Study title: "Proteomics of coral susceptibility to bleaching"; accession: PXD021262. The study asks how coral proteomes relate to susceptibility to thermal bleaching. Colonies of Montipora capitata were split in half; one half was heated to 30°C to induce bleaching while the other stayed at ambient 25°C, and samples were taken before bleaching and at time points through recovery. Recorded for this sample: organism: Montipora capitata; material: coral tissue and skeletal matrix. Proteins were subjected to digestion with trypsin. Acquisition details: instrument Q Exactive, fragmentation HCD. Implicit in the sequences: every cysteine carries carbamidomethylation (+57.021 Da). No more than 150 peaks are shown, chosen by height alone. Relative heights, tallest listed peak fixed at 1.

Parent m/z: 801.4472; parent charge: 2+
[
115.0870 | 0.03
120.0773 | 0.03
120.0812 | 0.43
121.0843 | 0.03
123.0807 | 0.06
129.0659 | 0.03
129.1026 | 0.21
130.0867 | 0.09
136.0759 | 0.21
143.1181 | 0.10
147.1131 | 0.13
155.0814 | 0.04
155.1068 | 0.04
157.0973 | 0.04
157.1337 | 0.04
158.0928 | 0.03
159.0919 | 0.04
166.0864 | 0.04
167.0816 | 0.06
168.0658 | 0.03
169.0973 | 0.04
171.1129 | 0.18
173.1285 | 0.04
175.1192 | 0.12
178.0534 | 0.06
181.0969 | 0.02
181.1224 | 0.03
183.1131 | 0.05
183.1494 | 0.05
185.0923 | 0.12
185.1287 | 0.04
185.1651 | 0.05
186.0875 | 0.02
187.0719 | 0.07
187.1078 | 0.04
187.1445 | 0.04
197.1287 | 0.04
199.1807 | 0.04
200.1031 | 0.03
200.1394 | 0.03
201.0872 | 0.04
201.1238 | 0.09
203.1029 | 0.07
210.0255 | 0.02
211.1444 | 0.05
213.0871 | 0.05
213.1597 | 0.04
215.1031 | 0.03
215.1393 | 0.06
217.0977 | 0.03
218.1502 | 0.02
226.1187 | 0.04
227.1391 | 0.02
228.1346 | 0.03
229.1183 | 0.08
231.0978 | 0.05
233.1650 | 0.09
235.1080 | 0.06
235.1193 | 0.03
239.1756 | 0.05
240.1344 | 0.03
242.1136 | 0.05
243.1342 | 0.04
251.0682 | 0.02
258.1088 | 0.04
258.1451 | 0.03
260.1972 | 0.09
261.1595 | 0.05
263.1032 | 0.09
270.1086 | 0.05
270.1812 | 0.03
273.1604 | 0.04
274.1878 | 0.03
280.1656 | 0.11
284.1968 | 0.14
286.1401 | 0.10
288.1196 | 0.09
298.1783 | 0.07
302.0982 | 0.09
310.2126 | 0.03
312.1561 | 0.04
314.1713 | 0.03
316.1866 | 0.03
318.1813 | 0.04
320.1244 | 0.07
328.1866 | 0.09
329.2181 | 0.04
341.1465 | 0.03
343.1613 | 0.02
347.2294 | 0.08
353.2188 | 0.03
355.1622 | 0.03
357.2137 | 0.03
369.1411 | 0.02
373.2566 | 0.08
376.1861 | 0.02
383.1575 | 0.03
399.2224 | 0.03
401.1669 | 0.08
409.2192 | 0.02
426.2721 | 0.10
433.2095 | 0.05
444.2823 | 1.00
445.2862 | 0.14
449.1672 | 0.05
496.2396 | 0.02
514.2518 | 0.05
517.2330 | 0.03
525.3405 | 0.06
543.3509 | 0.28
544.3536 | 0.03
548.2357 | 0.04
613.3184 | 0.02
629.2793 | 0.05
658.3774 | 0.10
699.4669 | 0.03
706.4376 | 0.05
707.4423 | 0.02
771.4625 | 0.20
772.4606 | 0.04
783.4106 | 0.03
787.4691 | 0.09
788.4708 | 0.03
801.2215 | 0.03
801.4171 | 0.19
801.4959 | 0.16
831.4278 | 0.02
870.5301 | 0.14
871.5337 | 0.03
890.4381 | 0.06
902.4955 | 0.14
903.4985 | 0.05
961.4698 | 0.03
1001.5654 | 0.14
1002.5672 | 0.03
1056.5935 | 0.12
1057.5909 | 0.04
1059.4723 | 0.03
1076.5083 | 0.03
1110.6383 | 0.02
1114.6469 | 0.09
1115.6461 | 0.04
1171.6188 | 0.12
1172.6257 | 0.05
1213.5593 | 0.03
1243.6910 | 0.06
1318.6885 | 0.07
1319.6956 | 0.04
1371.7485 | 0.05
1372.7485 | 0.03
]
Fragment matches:
  147.1131 y(1) +K
  260.1972 y(2) +L
  347.2294 y(3) +S
  444.2823 y(4) +P
  543.3509 y(5) +V
  658.3774 y(6) +D
  771.4625 y(7) +L
  870.5301 y(8) +V
  1056.5935 y(10) +GE
  1171.6188 y(11) +D
  1318.6885 y(12) +F
  171.1129 b(2) +LG
  284.1968 b(3) +I
  831.4278 b(8)
  129.1026 y(1)-H2O
  130.0867 y(1)-NH3
  329.2181 y(3)-H2O
  426.2721 y(4)-H2O
  525.3405 y(5)-H2O
  143.1181 a(2)
  157.0973 int(PS-CO)
  167.0816 int(PS-H2O)
  173.1285 int(SL-CO)
  183.1131 int(SL-H2O)
  185.0923 int(PS)
  185.1651 int(VL-CO)
  187.0719 int(GE)
  187.1078 int(DV-CO)
  197.1287 int(VP)
  201.1238 int(SL)
  213.1597 int(VL)
  215.1031 int(DV)
  229.1183 int(EV)
  233.1650 int(IF-CO)
  235.1080 int(FD-CO)
  261.1595 int(IF)
  263.1032 int(FD)
  280.1656 int(PSL-H2O)
  286.1401 int(GEV)
  298.1783 int(PSL)
  302.0982 int(DGE)
  312.1561 int(DVP)
  318.1813 int(GIF)
  320.1244 int(FDG)
  328.1866 int(VLD)
  376.1861 int(IFD)
  399.2224 int(GEVL)
  401.1669 int(DGEV)
  433.2095 int(GIFD)
  449.1672 int(FDGE)
  120.0812 imm. F
  121.0843 imm. F isotope
  445.2862 y(4) isotope
  544.3536 y(5) isotope
  772.4606 y(7) isotope
  871.5337 y(8) isotope
  1057.5909 y(10) isotope
  1172.6257 y(11) isotope
  1319.6956 y(12) isotope
Top candidate: LGIFDGEVLDVPSLK [confident, 99%]
Molecular formula: C74H120N16O23
Bond coverage: 12 of 14